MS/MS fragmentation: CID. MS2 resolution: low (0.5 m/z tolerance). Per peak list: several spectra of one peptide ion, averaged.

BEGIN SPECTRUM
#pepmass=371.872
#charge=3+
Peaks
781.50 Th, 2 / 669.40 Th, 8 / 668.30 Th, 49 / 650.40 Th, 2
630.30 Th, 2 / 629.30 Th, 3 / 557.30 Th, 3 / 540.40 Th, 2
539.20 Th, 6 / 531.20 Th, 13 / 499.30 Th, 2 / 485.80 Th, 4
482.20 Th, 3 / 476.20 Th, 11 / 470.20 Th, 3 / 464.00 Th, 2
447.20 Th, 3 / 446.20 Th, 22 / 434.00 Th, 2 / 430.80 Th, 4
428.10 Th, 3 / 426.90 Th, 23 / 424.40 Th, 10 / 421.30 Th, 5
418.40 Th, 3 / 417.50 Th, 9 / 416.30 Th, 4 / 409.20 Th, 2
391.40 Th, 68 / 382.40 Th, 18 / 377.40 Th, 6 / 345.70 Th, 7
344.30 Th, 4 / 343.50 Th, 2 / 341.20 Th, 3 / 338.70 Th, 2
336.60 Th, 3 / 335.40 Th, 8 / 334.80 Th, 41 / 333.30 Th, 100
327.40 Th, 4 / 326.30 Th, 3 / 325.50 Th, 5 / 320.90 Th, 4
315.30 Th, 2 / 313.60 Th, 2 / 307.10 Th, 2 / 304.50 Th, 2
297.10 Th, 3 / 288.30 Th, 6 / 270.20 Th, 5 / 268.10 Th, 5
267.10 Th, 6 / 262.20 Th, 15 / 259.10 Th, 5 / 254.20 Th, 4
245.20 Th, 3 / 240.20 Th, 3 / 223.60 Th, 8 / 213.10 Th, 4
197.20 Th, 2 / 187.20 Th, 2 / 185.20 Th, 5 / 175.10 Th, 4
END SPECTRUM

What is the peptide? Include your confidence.
RPVADEIASR (confidence 0.99)

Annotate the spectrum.
175.10 = y1, 223.60 = y4^2, 254.20 = b2, 262.20 = y2, 333.30 = y3, 334.80 = b6^2, 345.70 = y6^2, 382.40 = b7-H2O^2, 391.40 = b7^2, 424.40 = b4, 426.90 = b8^2, 446.20 = y4, 447.20 = y4 13C, 539.20 = b5, 668.30 = b6, 669.40 = b6 13C, 781.50 = b7